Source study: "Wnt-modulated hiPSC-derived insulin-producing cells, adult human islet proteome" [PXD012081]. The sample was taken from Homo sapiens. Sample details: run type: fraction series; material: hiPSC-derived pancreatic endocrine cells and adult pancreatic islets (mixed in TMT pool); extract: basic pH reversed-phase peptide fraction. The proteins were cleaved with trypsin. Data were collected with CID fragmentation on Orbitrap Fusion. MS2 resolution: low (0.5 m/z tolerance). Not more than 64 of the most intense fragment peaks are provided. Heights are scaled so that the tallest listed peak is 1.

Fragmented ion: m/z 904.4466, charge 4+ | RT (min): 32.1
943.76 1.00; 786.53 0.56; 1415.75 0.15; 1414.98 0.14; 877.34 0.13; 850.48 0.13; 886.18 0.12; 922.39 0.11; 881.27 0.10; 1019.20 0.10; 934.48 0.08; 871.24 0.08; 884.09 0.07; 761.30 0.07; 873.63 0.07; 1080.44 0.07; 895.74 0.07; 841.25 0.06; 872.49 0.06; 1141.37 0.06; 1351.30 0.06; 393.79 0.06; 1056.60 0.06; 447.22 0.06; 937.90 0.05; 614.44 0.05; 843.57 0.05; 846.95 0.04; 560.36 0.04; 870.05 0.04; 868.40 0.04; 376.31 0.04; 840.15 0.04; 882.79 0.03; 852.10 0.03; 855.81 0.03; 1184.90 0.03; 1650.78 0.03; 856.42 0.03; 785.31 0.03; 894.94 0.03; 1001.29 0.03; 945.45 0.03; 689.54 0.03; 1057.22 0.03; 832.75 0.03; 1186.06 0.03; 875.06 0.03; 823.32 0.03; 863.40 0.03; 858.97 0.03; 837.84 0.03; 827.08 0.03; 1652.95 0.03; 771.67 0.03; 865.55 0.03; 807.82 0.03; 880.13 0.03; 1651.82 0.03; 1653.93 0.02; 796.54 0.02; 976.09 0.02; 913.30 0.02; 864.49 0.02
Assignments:
- y_1, 376.31
- y_5^2, 393.79
- y_2, 447.22
- y_3, 560.36
- b_7^2, 614.44
- y_4, 689.54
- y_5, 786.53
- y_13^2, 846.95
- b_19^3, 877.34
- b_21^3, 943.76
- b_23^3 or b_14^2, 1019.20
- b_20^2, 1351.30
- b_21^2, 1414.98
Peptide call: (+229.16)-AQTPENK(+229.16)PGHM(+15.99)EQDEDSC(+57.02)TAQPELAK(+229.16) [0.98]
Molecular formula: C142[13C]12H247N38[15N]3O54S2; Share of listed intensity explained: 49%; Bonds covered: 9 of 25; Species: Homo sapiens; Measured neutral mass: 3613.757 Da; Order not fixed by the main ion series: A1-K7, P8-Q13, D14-T19